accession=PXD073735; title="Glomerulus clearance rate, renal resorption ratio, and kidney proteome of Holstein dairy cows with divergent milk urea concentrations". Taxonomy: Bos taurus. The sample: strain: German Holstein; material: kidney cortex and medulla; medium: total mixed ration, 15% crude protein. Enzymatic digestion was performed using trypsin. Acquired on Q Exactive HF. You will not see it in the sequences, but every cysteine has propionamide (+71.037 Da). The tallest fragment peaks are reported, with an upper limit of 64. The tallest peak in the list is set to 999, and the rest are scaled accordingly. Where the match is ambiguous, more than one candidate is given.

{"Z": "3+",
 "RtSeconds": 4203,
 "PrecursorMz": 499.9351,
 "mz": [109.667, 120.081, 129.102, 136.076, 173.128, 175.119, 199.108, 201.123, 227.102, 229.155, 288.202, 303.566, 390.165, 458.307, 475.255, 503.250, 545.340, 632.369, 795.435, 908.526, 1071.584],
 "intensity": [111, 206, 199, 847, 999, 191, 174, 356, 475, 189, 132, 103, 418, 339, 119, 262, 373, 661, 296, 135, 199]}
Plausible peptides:
1. SLPEYLYSSGLLR: 0.99
Modifications: none | Precursor mass error: -2.7 ppm | Intensity explained: 86% | Bond coverage: 9 of 12 | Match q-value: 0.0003 | Protein match: Acyl-coenzyme A thioesterase MBLAC2 (MBLAC2, A5PJT0) | Observed mass: 1496.783 Da
Annotated peaks: y1 175.119; y2 288.202; y4 458.307; y5 545.340; y6 632.369; y7 795.435; y8 908.526; y9 1071.584; b2 201.123; a2 173.128; internal-PE-CO 199.108; internal-PE 227.102; internal-PEY 390.165; internal-LPEY 503.250; Imm-Y 136.076